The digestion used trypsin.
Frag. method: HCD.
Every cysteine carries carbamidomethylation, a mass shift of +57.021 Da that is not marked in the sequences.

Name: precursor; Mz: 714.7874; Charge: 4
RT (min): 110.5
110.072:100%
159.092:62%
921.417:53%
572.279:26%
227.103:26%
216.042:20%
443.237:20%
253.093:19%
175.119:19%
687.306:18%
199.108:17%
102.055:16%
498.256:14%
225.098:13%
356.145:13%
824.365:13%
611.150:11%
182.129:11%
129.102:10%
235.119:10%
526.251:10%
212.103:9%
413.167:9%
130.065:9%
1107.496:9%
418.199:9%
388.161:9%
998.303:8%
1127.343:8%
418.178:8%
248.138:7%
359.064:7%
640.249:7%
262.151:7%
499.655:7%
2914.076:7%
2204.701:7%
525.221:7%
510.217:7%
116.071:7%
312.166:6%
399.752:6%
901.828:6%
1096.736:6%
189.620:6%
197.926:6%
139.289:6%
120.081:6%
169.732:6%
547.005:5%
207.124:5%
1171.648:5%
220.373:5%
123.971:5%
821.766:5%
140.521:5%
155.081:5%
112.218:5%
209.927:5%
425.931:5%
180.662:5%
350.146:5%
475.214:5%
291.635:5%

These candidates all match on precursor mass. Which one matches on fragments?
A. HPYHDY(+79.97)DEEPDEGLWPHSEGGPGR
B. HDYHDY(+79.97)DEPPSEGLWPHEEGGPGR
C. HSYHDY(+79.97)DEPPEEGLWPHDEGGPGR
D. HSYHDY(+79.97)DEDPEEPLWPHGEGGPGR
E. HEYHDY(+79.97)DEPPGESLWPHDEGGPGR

Select C (HSYHDY(+79.97)DEPPEEGLWPHDEGGPGR). Compare the matched b and y ions: 4 for A, 4 for B, 14 for C, 10 for D and 7 for E.

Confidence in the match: 0.99
Assignments: y1 = 175.119, y5 = 443.237, y6 = 572.279, y7 = 687.306, y8 = 824.365, y9 = 921.417, y10 = 1107.496, b2 = 225.098, b3 = 388.161, b4 = 525.221, b5 = 640.249, b7 = 998.303, b7++ = 499.655, b8 = 1127.343, y3-NH3 = 312.166, int(GP) = 155.081, int(EP-CO) = 199.108, int(PH-CO) = 207.124, int(GGP) = 212.103, int(EP) = 227.103, int(PH) = 235.119, int(HD) = 253.093, int(PHD) = 350.146, int(PEE) = 356.145, int(DY(+79.97)) = 359.064, int(PEEG) = 413.167, int(PPEEG) = 510.217, int(PEEGL) = 526.251, int(HDY(+79.97)D) = 611.150, imm E = 102.055, imm H = 110.072, imm W = 159.092, imm Y(ph) = 216.042